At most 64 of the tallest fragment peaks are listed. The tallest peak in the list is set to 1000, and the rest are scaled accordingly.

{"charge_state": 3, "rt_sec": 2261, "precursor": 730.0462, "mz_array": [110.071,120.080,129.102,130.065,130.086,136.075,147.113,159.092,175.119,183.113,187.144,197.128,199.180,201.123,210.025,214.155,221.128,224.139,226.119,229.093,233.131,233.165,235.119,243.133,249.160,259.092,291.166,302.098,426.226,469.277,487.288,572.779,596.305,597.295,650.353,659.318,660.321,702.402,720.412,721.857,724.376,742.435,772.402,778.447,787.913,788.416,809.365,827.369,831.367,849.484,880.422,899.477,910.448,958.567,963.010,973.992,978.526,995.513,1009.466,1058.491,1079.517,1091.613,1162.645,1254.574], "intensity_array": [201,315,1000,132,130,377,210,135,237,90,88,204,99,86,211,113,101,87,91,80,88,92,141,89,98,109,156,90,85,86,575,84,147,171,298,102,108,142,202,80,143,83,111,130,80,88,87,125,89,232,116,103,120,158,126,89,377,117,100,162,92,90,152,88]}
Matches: {"QLKEDPWEAIEAKYPVGSK": "secure"}
PTMs: none | Bonds covered: 11 of 18 | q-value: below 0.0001 | Neutral mass: 2187.117 Da | Order not fixed by the main ion series: Q1-L2, K3-D5, P6-E8, P15-V16, G17-S18
Ions assigned:
y1 147.11
y3 291.17
y5 487.29
y6 650.35
y7 778.45
y8 849.48
y9 978.53
y10 1091.61
y11 1162.65
y14²⁺ 787.91
y17²⁺ 973.99
y1-H2O 129.10
y1-NH3 130.09
y5-H2O 469.28
b2-H2O 224.14
b5-H2O 596.31
b5-NH3 597.30
b7-NH3 880.42
b8-NH3 1009.47
b9-H2O 1079.52
a2 214.16
precursor-NH3³⁺ 724.38
internal PV 197.13
internal IE 243.13
immonium Y 136.08
immonium W 159.09
y14²⁺ M+1 788.42

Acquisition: The biological material was derived from Prevotella intermedia ATCC 25611 = DSM 20706. Recorded for this sample: strain: ATCC 25611; medium: brain-heart infusion and tryptic soy broth with hemin, vitamin K and cysteine; time: 24 h growth. The digest was prepared with trypsin. MS instrument: Orbitrap Fusion Lumos.